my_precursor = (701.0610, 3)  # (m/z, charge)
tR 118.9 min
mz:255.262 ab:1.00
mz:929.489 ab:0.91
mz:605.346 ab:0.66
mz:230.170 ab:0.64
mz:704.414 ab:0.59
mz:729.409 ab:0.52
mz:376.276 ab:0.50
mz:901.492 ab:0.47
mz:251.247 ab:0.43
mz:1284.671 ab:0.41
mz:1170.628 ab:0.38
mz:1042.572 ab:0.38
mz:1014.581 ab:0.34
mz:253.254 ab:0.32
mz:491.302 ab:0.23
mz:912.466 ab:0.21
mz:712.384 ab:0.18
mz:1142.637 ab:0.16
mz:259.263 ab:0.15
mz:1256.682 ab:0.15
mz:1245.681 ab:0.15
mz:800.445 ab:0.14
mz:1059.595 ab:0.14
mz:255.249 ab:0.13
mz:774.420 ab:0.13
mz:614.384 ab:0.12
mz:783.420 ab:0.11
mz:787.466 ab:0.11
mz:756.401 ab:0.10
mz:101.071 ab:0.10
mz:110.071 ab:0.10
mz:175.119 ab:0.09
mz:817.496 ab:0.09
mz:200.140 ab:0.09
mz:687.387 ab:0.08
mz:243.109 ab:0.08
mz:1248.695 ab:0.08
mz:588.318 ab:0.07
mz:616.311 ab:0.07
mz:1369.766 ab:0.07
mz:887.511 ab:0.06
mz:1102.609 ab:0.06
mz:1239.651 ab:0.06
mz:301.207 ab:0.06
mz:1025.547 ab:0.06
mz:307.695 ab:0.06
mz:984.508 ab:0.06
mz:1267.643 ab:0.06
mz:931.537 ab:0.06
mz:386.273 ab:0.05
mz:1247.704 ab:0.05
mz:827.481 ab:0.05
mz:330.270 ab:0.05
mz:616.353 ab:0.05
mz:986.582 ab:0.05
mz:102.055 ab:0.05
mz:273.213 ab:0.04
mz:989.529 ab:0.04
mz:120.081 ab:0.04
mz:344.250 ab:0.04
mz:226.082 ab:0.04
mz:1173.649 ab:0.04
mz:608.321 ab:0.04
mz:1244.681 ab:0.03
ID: (tmt)-RIDDAELQNIVNDK(tmt), 99%
Modified residues: a TMT 6/10/11-plex tag on the N-terminus and a TMT 6/10/11-plex tag on K14
Elemental formula: C84[13C]8H155N23[15N]2O30
Precursor error: +1.5 ppm
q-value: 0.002
Organism: Mytilus galloprovincialis
Ions assigned:
* 929.489 = b6
* 605.346 = y3
* 230.170 = intact tag
* 704.414 = y4
* 729.409 = b4
* 376.276 = y1
* 901.492 = a6
* 1284.671 = b9
* 1170.628 = b8
* 1042.572 = b7
* 1014.581 = a7
* 491.302 = y2
* 912.466 = b6-NH3
* 712.384 = b4-NH3
* 1142.637 = a8
* 1256.682 = a9
* 800.445 = b5
* 1059.595 = y7
* 614.384 = b3
* 783.420 = b5-NH3
* 101.071 = Q immonium
* 817.496 = y5
* 687.387 = y4-NH3
* 243.109 = QN internal
* 588.318 = y3-NH3
* 1025.547 = b7-NH3
* 307.695 = b3^2
* 1267.643 = b9-NH3
* 931.537 = y6
* 386.273 = b1
* 102.055 = E immonium

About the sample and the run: In terms of species, the sample is from Mytilus galloprovincialis. The protein sample was treated with trypsin for digestion. Tandem mass spectra were obtained on LTQ Orbitrap Elite.